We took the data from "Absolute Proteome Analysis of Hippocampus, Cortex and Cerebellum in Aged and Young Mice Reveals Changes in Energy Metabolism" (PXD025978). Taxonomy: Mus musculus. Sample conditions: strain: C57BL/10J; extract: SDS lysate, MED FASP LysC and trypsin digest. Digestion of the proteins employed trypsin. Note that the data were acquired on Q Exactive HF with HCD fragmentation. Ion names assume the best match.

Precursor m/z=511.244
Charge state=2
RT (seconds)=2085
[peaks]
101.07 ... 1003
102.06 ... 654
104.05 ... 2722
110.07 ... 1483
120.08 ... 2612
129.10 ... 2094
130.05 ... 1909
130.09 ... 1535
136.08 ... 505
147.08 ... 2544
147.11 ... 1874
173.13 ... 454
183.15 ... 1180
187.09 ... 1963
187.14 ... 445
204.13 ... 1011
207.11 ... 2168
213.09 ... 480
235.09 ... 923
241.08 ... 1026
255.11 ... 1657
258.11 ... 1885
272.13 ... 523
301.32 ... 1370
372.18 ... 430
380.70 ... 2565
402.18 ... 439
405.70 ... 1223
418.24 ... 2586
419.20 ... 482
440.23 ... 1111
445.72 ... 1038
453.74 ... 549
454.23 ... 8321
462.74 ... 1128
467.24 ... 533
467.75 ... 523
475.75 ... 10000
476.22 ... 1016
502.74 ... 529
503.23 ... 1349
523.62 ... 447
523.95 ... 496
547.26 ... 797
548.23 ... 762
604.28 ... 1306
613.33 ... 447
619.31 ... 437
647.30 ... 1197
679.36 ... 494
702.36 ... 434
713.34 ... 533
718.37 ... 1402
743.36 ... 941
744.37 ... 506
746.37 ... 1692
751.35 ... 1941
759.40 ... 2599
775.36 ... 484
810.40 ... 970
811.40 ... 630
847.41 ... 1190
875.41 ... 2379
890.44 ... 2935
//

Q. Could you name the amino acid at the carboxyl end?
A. That is glutamine (Q).

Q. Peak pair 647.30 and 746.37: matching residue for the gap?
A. Measured gap 99.07 versus residue mass 99.07: a match to valine (V).

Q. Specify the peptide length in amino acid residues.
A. The peptide has 8 residues.

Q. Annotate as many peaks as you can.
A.
101.07  immonium Q
102.06  immonium E
104.05  immonium M
130.05  y1-NH3
147.08  y1
235.09  a2
258.11  y2-H2O
445.72  y7^2
502.74  p-NH3^2
548.23  b4
613.33  y5-NH3
619.31  a5
647.30  b5
718.37  a6
746.37  b6
759.40  y6
847.41  a7
875.41  b7
890.44  y7

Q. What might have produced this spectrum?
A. MMERVVEQ
Certainty: firm, 99%

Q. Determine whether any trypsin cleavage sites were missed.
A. Count: 1. Location: after R4.